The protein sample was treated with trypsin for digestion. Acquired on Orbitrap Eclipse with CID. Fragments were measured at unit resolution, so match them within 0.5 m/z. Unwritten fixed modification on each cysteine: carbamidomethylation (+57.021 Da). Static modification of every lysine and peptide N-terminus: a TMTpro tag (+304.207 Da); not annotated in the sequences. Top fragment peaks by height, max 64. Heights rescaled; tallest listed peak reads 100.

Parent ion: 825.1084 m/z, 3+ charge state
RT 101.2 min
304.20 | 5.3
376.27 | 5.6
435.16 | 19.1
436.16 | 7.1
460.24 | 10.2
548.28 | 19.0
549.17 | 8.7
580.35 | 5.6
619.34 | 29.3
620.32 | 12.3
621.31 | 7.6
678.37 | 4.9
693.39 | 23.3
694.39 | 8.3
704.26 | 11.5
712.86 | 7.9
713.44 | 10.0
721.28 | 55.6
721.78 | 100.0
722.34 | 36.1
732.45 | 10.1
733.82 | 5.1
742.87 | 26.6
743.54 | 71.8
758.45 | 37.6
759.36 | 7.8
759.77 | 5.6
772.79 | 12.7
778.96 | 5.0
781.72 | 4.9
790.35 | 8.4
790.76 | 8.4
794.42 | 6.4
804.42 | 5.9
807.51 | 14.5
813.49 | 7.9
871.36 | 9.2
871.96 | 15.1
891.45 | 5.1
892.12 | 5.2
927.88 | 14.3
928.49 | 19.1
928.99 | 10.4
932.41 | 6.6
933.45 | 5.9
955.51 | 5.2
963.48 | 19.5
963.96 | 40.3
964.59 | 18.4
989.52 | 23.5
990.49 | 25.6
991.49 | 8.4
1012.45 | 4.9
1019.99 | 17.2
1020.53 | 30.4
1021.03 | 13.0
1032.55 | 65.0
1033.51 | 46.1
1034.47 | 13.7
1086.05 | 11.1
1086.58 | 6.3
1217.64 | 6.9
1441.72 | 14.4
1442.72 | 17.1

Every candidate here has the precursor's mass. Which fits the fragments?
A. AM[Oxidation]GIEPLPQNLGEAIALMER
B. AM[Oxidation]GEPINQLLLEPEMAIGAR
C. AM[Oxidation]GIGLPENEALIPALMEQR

AM[Oxidation]GIEPLPQNLGEAIALMER, choice A. Per candidate, the matched b and y ions number 14 for A, 5 for B and 4 for C.

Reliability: high, 99%
Peak labels: y13 2+ at 721.78, b7 at 1032.55, b7 isotope at 1033.51, b16 2+ at 963.96, b17 2+ at 1020.53, y5 at 619.34, b11 2+ at 742.87, y9 at 989.52, b4 at 693.39, y3 at 435.16, b15 2+ at 928.49, y4 at 548.28, y13 at 1441.72, y5 isotope at 620.32, b18 2+ at 1086.05, b6 2+ at 460.24, y6 at 732.45, b14 2+ at 871.36, y4 isotope at 549.17, b4 isotope at 694.39, y3 isotope at 436.16, y8 at 932.41, a5 at 794.42, b5-H2O at 804.42, b3 at 580.35, b1 at 376.27, y2 at 304.20, b11-H2O 2+ at 733.82